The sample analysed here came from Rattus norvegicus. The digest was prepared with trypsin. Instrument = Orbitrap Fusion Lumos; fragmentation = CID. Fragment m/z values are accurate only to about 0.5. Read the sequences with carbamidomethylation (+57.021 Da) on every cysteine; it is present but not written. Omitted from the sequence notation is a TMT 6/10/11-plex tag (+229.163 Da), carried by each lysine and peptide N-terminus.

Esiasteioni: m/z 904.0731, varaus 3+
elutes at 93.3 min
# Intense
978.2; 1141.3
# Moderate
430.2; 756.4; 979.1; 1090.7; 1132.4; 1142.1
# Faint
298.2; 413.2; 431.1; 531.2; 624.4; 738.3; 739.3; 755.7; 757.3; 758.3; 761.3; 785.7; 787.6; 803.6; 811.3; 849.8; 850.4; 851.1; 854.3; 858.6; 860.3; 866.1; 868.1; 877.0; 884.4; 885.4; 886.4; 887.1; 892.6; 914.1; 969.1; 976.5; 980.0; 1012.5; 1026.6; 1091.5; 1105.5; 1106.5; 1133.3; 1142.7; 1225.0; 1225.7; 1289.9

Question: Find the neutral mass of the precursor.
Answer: 2709.197 Da, obtained as 3 × (m/z − 1.00728).

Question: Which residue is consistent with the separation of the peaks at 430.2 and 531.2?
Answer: Between the peaks lies a gap of 101.0, matching threonine (T), for which the residue mass is 101.0.

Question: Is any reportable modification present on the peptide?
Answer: Yes, the peptide bears oxidation on M1.

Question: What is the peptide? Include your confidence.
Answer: M[Oxidation]QVDQEEPHTEEQQPQTPAEN
Confidence: near certain
Also possible: none found

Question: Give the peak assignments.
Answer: [(430.2, "y4"), (431.1, "y4+i"), (531.2, "y5"), (738.3, "y7-18"), (739.3, "y7-18+i"), (756.4, "y7"), (757.3, "y7+i"), (803.6, "y14(2+)"), (849.8, "b12(2+)"), (868.1, "y15(2+)"), (884.4, "y8"), (885.4, "y8+i"), (914.1, "b13(2+)"), (978.2, "b14(2+)"), (1090.7, "b16(2+)"), (1105.5, "b7"), (1106.5, "b7+i"), (1132.4, "b17-18(2+) or b17-17(2+)"), (1141.3, "b17(2+)"), (1289.9, "b20(2+)")]

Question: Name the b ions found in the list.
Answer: b7, b12, b13, b14, b16, b17 and b20.